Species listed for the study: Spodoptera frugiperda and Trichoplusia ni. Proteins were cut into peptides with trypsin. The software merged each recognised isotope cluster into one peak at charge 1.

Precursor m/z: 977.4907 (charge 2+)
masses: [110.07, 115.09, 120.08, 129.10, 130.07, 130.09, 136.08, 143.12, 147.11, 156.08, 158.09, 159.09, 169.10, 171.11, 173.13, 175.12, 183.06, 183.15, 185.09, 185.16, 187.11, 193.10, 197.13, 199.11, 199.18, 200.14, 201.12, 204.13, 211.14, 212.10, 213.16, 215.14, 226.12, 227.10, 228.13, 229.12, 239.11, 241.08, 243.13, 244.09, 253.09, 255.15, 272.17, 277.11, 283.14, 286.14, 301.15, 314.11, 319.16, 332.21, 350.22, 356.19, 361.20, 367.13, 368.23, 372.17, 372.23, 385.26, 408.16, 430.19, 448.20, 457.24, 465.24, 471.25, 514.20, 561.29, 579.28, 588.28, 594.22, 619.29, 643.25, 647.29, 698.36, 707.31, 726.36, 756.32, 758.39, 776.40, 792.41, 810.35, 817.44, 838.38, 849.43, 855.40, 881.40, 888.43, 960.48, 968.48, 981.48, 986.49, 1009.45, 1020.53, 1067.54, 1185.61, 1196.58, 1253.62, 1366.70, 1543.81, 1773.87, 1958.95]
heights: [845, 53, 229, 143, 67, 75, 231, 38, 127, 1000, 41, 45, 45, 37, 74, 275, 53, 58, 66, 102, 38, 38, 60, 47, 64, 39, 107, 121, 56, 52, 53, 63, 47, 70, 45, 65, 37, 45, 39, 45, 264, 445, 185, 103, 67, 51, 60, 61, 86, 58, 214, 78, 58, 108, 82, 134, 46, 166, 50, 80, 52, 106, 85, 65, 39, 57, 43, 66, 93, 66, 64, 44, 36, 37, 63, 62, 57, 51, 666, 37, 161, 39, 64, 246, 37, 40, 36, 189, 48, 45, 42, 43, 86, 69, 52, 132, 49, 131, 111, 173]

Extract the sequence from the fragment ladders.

Precursor m/z = 977.4907, charge = 2+, neutral mass = 1952.967 Da.

Reading from the C-terminal end, the y series starts at water plus a proton (19.018):
y1 156.08: +137.06 = H
y2 255.15: +99.07 = V
y3 356.19: +101.04 = T
y4 457.24: +101.05 = T
y5 588.28: +131.04 = M
y7 758.39: +170.11 = a gap that may be A + V, or G + L/I (this step gives no order)
y9 986.49: +228.10 = a gap that may be D + L/I, or E + V, or M + P, or N + N (this step gives no order)
Delta (MH+ - last y): 967.48 = residues left unassigned

For the b series, read from the N-terminus and start from a proton (1.007):
b2 213.16: +212.15 = a gap that may be L/I + V (this step gives no order)
b3 350.22: +137.06 = H
b4 465.24: +115.02 = D
b6 726.36: +261.12 = a gap that may be F + N (this step gives no order)
b7 855.40: +129.04 = E
b8 968.48: +113.08 = L/I
b9 1067.54: +99.06 = V
b 1253.62: +186.08 = a gap that may be W, or A + D, or E + G (this step gives no order)
b 1366.70: +113.08 = L/I

Joining the ladders at b 1067.54 and y 758.39: 129.05 = E
Joining the ladders at b 1253.62 and y 758.39: 57.03 = G

From these steps alone: (212.15 Da)HD(261.12 Da)ELVEGLMTTVH. Leu and Ile weigh the same, so both are written L.

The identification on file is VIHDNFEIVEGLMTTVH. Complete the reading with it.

212.15 = VI (calculated 212.152)
261.12 = NF (calculated 261.111)
The peptide's calculated mass is 1952.967 Da.

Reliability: 0.99
Peak annotations:
* 110.07 = H immonium
* 120.08 = F immonium
* 156.08 = y1
* 185.16 = a2
* 213.16 = b2
* 255.15 = y2
* 286.14 = internal-VEG
* 332.21 = b3-H2O
* 350.22 = b3
* 356.19 = y3
* 367.13 = internal-HDN
* 457.24 = y4
* 465.24 = b4
* 471.25 = internal-EIVE
* 514.20 = internal-HDNF
* 588.28 = y5
* 698.36 = a6
* 726.36 = b6
* 758.39 = y7
* 838.38 = b7-NH3
* 855.40 = b7
* 968.48 = b8
* 986.49 = y9
* 1067.54 = b9
* 1253.62 = b11
* 1366.70 = b12